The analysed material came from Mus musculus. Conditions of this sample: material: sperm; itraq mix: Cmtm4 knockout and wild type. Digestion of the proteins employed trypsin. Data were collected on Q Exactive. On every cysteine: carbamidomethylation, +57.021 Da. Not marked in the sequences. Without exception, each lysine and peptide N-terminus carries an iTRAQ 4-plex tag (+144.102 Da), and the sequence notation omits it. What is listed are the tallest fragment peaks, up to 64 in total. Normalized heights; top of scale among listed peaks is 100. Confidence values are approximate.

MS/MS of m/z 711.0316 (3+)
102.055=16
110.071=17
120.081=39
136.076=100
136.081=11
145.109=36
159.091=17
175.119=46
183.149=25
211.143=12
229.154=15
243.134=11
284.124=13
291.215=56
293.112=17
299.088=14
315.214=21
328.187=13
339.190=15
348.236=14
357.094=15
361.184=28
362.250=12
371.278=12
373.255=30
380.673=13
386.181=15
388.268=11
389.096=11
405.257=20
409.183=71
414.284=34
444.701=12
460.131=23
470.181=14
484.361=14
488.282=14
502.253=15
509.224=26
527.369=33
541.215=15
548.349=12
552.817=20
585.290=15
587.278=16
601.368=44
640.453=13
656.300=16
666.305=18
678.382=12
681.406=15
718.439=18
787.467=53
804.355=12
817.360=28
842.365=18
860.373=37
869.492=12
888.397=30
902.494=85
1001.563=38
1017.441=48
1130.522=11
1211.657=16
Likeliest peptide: GHYT[Formyl]EGAELVDSVLDVVR 0.65; alternatively another sequence or form 0.35
Fragment assignments: immonium E = 102.055, immonium H = 110.071, immonium Y = 136.076, intact tag = 145.109, y1 = 175.119, EL internal = 243.134, YT[Formyl] internal = 293.112, LVD internal = 328.187, b2 = 339.190, y3 = 373.255, b5 2+ = 380.673, b6 2+ = 409.183, b7 2+ = 444.701, y4 = 488.282, b3 = 502.253, b8 2+ = 509.224, y5 = 601.368, y7 = 787.467, b6 = 817.360, b7 = 888.397, y8 = 902.494, y9 = 1001.563, b8 = 1017.441, b9 = 1130.522